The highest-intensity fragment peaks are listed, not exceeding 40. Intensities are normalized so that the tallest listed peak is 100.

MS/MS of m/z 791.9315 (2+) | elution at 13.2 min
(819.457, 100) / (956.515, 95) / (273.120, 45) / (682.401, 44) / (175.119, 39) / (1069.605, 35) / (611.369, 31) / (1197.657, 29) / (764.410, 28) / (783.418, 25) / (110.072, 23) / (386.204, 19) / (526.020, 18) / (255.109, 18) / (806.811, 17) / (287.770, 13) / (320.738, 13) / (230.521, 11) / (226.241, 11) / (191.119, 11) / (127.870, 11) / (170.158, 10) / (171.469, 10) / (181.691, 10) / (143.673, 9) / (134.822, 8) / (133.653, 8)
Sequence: GSQLQIHHASHLVR [99%]
Modifications: none
Formula: C68H111N25O19
Theoretical neutral mass: 1581.8488 Da
Mass error: -0.2 ppm
Share of listed intensity explained: 77%
Backbone bonds with an ion: 8 of 13
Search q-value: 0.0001
Precursor neutral mass: 1581.848 Da
Order taken from the database: G1-Q3, S10-V13
Labelled peaks: 110.072 -> H immonium | 175.119 -> y1 | 255.109 -> b3-H2O | 273.120 -> b3 | 386.204 -> b4 | 611.369 -> y5 | 682.401 -> y6 | 764.410 -> b7 | 783.418 -> prec-NH3²⁺ | 819.457 -> y7 | 956.515 -> y8 | 1069.605 -> y9 | 1197.657 -> y10

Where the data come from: Peptides were produced with trypsin as the protease. Fragmentation | HCD.